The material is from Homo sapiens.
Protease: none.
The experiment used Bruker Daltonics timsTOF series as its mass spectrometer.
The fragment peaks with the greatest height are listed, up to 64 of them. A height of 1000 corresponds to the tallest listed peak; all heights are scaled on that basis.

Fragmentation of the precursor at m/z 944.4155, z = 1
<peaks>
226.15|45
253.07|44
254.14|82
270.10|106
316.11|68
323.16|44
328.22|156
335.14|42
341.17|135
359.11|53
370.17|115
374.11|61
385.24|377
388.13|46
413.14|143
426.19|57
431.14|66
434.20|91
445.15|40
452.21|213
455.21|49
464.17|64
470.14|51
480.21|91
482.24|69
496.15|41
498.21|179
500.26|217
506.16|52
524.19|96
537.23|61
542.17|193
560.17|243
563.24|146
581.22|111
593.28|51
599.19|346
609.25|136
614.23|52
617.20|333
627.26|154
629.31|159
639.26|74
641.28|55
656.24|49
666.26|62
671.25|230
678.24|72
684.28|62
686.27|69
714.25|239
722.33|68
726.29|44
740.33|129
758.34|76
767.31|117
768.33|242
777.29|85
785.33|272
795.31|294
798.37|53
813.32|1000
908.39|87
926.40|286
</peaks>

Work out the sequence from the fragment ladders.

Precursor (1+) at m/z 944.4155: neutral mass 943.408 Da.

y series, C-terminal residue first, counted from water plus a proton (19.018):
y ion 328.22: +309.20 = a stretch that the mass alone does not identify
y ion 385.24: +57.02 = G
y ion 500.26: +115.02 = D
y ion 629.31: +129.05 = E
y ion 758.34: +129.03 = E
Delta mass, final y ion to intact peptide (MH+): 186.08 = a gap (could be W, or A + D, or E + G, in either order)

Stepping through the b ions from the N-terminus, beginning from a proton (1.007):
b ion 316.11: +315.10 = a gap (could be E + W, in either order)
b ion 445.15: +129.04 = E
b ion 560.17: +115.02 = D
b ion 617.20: +57.03 = G
b ion 714.25: +97.05 = P
b ion 813.32: +99.07 = V
Last b ion to whole peptide (MH+, less water): 113.08 = L/I

The steps fix [gap 186.08]EEDGPVL, where a mass stands for residues that they leave open. I and L are not distinguished.

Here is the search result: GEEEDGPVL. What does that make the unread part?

GE weighs 186.064, for the gap of 186.08.
The whole peptide comes to 943.413 Da, against 943.408 measured.

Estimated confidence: secure
Marked peaks:
- internal GPV, 254.14
- internal DGP, 270.10
- b3, 316.11
- y3, 328.22
- internal EED, 374.11
- y4, 385.24
- internal EEE, 388.13
- internal EEDG, 431.14
- b4, 445.15
- y5-H2O, 482.24
- y5, 500.26
- b5-H2O, 542.17
- b5, 560.17
- b6-H2O, 599.19
- b6, 617.20
- y6, 629.31
- b7, 714.25
- y7-H2O, 740.33
- y7, 758.34
- a8, 785.33
- b8-H2O, 795.31
- b8, 813.32
- prec-H2O, 926.40